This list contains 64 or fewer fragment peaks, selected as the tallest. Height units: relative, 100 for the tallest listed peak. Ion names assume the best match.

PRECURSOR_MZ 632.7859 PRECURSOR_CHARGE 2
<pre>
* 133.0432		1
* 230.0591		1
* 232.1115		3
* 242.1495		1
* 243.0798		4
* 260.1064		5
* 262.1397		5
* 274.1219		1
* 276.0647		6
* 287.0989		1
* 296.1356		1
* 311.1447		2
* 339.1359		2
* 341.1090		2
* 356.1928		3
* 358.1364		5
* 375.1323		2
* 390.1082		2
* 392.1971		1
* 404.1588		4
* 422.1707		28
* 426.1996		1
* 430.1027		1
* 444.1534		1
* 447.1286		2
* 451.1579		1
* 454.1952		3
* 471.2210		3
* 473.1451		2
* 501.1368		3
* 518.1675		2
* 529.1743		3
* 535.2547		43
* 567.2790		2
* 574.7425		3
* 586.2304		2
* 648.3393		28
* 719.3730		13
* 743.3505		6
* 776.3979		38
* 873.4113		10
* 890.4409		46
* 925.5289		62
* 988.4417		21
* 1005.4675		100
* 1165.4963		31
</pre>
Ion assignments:
262.14 y2
422.17 y3
535.25 y4
648.34 y5
719.37 y6
776.40 y7
890.44 y8
1005.47 y9
1165.50 y10
260.11 b2
375.13 b3
404.16 y3-H2O
873.41 y8-NH3
988.44 y9-NH3
574.74 y10-NH3²⁺
529.17 b5-NH3
232.11 a2
242.15 int. GAI
274.12 int. LC[Carbamidomethyl]
276.06 int. C[Carbamidomethyl]D
287.10 int. DNG
356.19 int. NGAI
358.14 int. DNGA
390.11 int. C[Carbamidomethyl]DN
447.13 int. C[Carbamidomethyl]DNG
133.04 immonium C(cam)
Candidate: VC[Carbamidomethyl]DNGAILC[Carbamidomethyl]DK
Confidence: near certain
Next best: n/a
Chemical formula: C50H85N15O19S2
Theoretical neutral mass: 1263.5588 Da
Precursor mass error: -1.2 ppm
Backbone bonds with an ion: 9 of 10
Source protein: Collagen alpha-2(V) chain (COL5A2, P05997)
Protein positions: 63-73
Neutral mass: 1263.557 Da
Termini: one end was not made by the enzyme
Residues the ladder does not order: D10-K11

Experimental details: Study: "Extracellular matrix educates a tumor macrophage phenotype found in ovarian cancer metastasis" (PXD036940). The sample derives from Homo sapiens. For digestion, trypsin was used. What were the spectra measured on? Q Exactive.